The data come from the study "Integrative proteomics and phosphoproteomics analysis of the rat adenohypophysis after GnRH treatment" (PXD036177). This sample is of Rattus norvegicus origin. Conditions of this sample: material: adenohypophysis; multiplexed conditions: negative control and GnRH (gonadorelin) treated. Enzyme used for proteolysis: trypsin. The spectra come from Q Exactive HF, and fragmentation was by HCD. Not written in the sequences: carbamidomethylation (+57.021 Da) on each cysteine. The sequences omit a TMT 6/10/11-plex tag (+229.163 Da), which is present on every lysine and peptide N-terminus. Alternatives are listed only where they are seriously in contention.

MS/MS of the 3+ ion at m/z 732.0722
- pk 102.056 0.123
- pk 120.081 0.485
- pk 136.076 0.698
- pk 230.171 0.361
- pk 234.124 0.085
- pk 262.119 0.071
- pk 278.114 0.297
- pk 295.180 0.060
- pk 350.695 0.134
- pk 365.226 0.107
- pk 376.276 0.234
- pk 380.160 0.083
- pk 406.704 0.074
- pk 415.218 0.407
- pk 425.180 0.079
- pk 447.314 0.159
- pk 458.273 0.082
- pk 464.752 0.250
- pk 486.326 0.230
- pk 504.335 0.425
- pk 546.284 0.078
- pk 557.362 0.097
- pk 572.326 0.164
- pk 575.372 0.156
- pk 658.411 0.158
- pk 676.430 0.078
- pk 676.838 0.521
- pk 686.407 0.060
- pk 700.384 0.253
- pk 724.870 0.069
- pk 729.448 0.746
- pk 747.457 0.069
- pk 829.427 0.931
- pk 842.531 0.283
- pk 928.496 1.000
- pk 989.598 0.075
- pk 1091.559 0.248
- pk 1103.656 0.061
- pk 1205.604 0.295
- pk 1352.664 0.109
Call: unknown